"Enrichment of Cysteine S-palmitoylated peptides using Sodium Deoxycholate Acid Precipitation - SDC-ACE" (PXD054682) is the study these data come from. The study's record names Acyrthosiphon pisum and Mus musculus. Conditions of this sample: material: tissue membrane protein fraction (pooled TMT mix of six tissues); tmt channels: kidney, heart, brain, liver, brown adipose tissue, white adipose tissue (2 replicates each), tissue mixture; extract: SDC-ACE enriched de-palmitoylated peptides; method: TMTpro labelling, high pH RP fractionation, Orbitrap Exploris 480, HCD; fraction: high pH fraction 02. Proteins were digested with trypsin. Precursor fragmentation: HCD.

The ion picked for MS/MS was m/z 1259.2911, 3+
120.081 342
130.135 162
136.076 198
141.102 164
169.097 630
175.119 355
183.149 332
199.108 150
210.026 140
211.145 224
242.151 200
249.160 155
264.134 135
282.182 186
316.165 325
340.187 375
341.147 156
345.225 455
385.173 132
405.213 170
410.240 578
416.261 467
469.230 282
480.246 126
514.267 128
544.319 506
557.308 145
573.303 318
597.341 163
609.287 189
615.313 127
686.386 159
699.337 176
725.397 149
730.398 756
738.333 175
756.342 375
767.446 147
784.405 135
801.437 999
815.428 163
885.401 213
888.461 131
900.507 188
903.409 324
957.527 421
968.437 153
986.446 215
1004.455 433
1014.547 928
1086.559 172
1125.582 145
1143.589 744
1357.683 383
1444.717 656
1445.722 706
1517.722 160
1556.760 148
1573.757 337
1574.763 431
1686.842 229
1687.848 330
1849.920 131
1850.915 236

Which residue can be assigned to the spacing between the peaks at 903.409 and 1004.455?
The interval measures 101.046 and matches threonine (T), residue mass 101.048.

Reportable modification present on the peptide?
No, there is none to report.

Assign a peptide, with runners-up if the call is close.
ADTPIEEFTPTPAFPALQYLESVDEGGVAWQAGLR - firm

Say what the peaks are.
y(1) +R = 175.12, y(3) +GL = 345.23, y(4) +A = 416.26, y(5) +Q = 544.32, y(6) +W = 730.40, y(7) +A = 801.44, y(8) +V = 900.51, y(9) +G = 957.53, y(10) +G = 1014.55, y(11) +E = 1143.59, y(13) +VD = 1357.68, y(14) +S = 1444.72, y(15) +E = 1573.76, y(16) +L = 1686.84, y(17) +Y = 1849.92, b(4) = 385.17, b(7) +IEE = 756.34, b(8) +F = 903.41, b(9) +T = 1004.46, b(14) = 1517.72, y(7)-NH3 = 784.41, y(11)-H2O = 1125.58, b(5)-H2O = 480.25, b(6)-H2O = 609.29, b(7)-H2O = 738.33, b(8)-H2O = 885.40, b(9)-H2O = 986.45, int. PA-CO = 141.10, int. PA = 169.10, int. PI-CO = 183.15, int. TP = 199.11, int. PI = 211.15, int. LQ = 242.15, int. PAL = 282.18, int. PAF = 316.17, int. PIE = 340.19, int. LQY = 405.21, int. PALQ = 410.24, int. PIEE = 469.23, int. PTPAF = 514.27, int. PALQY = 573.30, int. PAFPAL = 597.34, int. PALQYL = 686.39, immonium F = 120.08, immonium Y = 136.08, y(14) isotope = 1445.72, y(15) isotope = 1574.76, y(16) isotope = 1687.85, y(17) isotope = 1850.92